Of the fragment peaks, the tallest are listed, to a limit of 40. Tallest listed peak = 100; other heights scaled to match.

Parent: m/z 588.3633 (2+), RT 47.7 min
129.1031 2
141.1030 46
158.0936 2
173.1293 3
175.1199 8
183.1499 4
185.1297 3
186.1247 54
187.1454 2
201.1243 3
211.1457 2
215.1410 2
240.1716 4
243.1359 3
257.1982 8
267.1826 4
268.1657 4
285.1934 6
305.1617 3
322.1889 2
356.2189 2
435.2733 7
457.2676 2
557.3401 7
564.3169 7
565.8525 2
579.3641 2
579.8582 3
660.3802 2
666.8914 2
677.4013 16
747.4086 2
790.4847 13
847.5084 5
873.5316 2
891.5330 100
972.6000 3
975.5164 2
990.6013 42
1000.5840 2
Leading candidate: [Carbamidomethyl]-KVTILELFR
Certainty: 70%
Runners-up: K[Carbamidomethyl]VTILELFR (20%)
The doubt is over which residue is modified.
Observed mass: 1174.712 Da
Peak annotations (top candidate):
129.1031 2 none
141.1030 46 none
158.0936 2 y1-NH3
173.1293 3 VT-CO internal
175.1199 8 y1
183.1499 4 none
185.1297 3 none
186.1247 54 b1
187.1454 2 TI-CO internal
201.1243 3 VT internal
211.1457 2 none
215.1410 2 TI internal
240.1716 4 none
243.1359 3 LE internal
257.1982 8 a2
267.1826 4 b2-H2O
268.1657 4 b2-NH3
285.1934 6 b2
305.1617 3 y2-NH3
322.1889 2 y2
356.2189 2 ILE internal
435.2733 7 y3
457.2676 2 TILE internal
557.3401 7 none
564.3169 7 y4
565.8525 2 none
579.3641 2 p-H2O++
579.8582 3 none
660.3802 2 y5-NH3
666.8914 2 none
677.4013 16 y5
747.4086 2 none
790.4847 13 y6
847.5084 5 none
873.5316 2 y7-H2O
891.5330 100 y7
972.6000 3 y8-H2O
975.5164 2 none
990.6013 42 y8
1000.5840 2 none

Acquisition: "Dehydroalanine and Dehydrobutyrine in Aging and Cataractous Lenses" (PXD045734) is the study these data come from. The origin of the sample is Homo sapiens. The study quantifies dehydroalanine and dehydrobutyrine modifications on human lens proteins as a function of donor age and age-related nuclear cataract. Lenses from donors of different age groups, with or without cataract, were dissected into regions and fractionated by solubility before label-free proteomics. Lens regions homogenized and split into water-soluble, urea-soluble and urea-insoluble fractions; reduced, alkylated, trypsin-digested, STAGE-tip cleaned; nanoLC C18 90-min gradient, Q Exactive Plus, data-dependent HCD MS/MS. The sample: material: lens fiber cells; extract: urea-insoluble fraction; lens region: inner nucleus. Digestion protease: trypsin. The method of fragmentation was HCD.